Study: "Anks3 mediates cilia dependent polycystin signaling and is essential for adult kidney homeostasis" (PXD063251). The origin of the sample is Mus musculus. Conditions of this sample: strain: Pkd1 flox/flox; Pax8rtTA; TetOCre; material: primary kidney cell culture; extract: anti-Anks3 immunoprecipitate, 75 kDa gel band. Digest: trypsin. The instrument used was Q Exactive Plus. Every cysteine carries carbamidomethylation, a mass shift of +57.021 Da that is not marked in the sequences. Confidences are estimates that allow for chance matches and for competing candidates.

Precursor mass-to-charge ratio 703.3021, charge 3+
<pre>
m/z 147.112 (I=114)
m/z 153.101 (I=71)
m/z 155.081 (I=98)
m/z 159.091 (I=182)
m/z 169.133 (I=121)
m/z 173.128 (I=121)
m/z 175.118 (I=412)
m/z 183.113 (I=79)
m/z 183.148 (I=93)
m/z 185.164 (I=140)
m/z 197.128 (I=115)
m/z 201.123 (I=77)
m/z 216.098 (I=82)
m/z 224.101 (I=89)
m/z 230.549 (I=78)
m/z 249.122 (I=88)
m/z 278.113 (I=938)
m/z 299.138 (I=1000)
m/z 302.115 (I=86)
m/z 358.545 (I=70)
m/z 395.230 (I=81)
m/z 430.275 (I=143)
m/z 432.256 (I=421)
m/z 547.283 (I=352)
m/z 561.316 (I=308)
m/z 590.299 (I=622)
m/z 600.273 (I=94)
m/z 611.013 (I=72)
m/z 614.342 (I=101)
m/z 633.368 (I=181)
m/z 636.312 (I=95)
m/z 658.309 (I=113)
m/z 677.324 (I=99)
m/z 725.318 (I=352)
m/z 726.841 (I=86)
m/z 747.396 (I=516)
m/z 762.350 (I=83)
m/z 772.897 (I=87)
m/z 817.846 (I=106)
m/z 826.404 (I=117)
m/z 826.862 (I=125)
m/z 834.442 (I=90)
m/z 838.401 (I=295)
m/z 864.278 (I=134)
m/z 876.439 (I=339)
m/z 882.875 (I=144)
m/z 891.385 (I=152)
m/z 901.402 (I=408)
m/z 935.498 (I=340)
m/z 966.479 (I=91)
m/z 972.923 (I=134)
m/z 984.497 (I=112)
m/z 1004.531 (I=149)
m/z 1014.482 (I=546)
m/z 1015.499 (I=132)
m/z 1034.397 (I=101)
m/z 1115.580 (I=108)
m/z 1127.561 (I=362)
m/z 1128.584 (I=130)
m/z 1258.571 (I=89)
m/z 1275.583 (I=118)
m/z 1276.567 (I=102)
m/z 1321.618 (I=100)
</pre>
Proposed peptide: YYEEDSDSDKEWMAALR (99%)
Modified residues: none
Monoisotopic mass: 2106.8841 Da
Intensity explained: 31%
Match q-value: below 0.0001
Protein: E3 ubiquitin-protein ligase Praja-1 (Pja1, O55176)
Residues the ladder does not order: D5-S6, D7-D9, A14-L16
Assigned peaks: {"immonium W": 159.091, "y1": 175.118, "a2": 299.138, "y4": 430.275, "y5": 561.316, "y6": 747.396, "y13²⁺": 762.350, "y14²⁺": 826.862, "y7": 876.439, "y15-NH3²⁺": 882.875, "y15²⁺": 891.385, "y16²⁺": 972.923, "y8": 1004.531, "y11": 1321.618}